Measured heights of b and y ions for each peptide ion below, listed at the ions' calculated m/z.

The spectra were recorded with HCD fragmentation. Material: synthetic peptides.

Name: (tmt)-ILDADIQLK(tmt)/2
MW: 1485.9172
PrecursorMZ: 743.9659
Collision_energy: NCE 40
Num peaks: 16
343.2543 63 b1
376.2757 86 y1
456.3383 23 b2
489.3598 43 y2
571.3653 75 b3
617.4184 33 y3
642.4024 10 b4
730.5024 37 y4
757.4293 100 b5
845.5294 12 y5
870.5134 24 b6
916.5665 26 y6
998.5720 31 b7
1031.5934 15 y7
1111.6560 9 b8
1144.6775 22 y8

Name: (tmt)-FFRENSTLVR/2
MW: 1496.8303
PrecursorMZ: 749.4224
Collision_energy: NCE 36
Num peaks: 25
175.1190 100 y1
274.1874 6 y2
377.2386 15 b1
387.2714 5 y3
462.2505 2 b5^2
487.7725 2 y8^2
488.3191 4 y4
505.7665 3 b6^2
524.3070 7 b2
556.2903 17 b7^2
561.3067 6 y9^2
575.3511 6 y5
612.8323 28 b8^2
662.3666 29 b9^2
680.4081 5 b3
689.3940 16 y6
809.4507 5 b4
818.4366 13 y7
923.4937 3 b5
974.5378 2 y8
1010.5257 2 b6
1111.5734 8 b7
1121.6062 3 y9
1224.6575 16 b8
1323.7258 40 b9

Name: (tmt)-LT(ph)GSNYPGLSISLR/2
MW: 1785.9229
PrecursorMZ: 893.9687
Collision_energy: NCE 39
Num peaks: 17
175.1190 84 y1
288.2030 12 y2
343.2543 100 b1
375.2350 19 y3
488.3191 12 y4
524.2683 9 b2
575.3511 15 y5
581.2897 2 b3
688.4352 6 y6
745.4567 10 y7
842.5094 68 y8
945.4280 12 b6
1005.5728 20 y9
1099.5022 3 b8
1119.6157 13 y10
1206.6477 12 y11
1263.6692 70 y12

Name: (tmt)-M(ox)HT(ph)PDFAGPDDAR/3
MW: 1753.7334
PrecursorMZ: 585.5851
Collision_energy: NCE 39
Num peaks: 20
175.1190 21 y1
181.0951 3 y3^2
246.1561 100 y2
257.6359 6 b2^2
287.1350 9 y5^2
315.6457 2 y6^2
348.1429 13 b3^2
361.1830 19 y3
377.2056 12 b1
396.6693 1 b4^2
454.1828 30 b5^2
476.2100 8 y4
514.2645 17 b2
527.7170 1 b6^2
573.2627 20 y5
630.2842 52 y6
701.3213 37 y7
848.3897 27 y8
963.4166 8 y9
1060.4694 7 y10

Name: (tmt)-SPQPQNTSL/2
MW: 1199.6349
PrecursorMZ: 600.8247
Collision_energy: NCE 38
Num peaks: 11
132.1019 4 y1
219.1339 9 y2
317.2022 16 b1
320.1816 4 y3
414.2550 1 b2
542.3136 100 b3
639.3663 2 b4
659.3359 3 y6
767.4249 17 b5
881.4678 7 b6
982.5155 1 b7

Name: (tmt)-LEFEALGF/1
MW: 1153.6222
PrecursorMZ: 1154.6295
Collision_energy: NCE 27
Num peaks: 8
343.2543 12 b1
472.2969 26 b2
619.3653 19 b3
748.4079 56 b4
812.3825 1 y7
819.4450 76 b5
932.5291 100 b6
989.5505 34 b7

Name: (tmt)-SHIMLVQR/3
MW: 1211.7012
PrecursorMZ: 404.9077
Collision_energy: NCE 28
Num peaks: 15
175.1190 8 y1
227.6342 18 b2^2
284.1762 27 b3^2
303.1775 7 y2
317.2022 5 b1
323.6889 2 y5^2
349.6965 13 b4^2
402.2459 27 y3
406.2385 7 b5^2
454.2611 100 b2
515.3300 53 y4
567.3452 16 b3
646.3705 54 y5
698.3857 3 b4
759.4545 4 y6